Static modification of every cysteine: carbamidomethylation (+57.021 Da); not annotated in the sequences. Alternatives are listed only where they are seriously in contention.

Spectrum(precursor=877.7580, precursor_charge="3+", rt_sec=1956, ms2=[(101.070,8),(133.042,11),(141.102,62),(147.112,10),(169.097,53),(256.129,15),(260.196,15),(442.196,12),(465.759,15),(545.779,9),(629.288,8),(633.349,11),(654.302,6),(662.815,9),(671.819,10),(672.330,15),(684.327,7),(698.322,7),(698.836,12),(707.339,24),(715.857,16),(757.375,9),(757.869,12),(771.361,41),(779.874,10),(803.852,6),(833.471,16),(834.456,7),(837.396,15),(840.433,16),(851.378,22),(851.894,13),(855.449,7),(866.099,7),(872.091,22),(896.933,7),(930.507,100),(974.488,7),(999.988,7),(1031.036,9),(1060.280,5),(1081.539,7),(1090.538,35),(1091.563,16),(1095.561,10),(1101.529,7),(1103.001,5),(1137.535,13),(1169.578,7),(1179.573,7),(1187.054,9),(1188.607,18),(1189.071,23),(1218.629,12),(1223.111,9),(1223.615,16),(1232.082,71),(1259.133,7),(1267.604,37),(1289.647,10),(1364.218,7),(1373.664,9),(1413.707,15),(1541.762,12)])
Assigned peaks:
930.507 y8
1232.082 y23^2
141.102 a2
169.097 b2
771.361 b16^2
1267.604 y24^2
1090.538 y9
707.339 b15^2
872.091 p-17^3
851.378 b17^2
833.471 y7
840.433 b8
465.759 y8^2
260.196 y2
256.129 b3
442.196 b5
133.042 Imm-C(cam)
633.349 y5
147.112 y1
671.819 b14^2
1289.647 y11
662.815 b14-18^2
545.779 y9^2
101.070 Imm-Q
1081.539 b11
698.322 b15-18^2
684.327 b7
974.488 y18^2
1179.573 y22-18^2
Top candidate: PASGEELRPGSSSSAQCPSLCNVLK 99%
Mods: only the fixed ones | Molecular formula: C107H179N33O40S2 | Bond coverage: 15 of 24 | Organism: Homo sapiens | Observed mass: 2630.252 Da

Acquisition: Source species: Homo sapiens. Acquired with HCD fragmentation.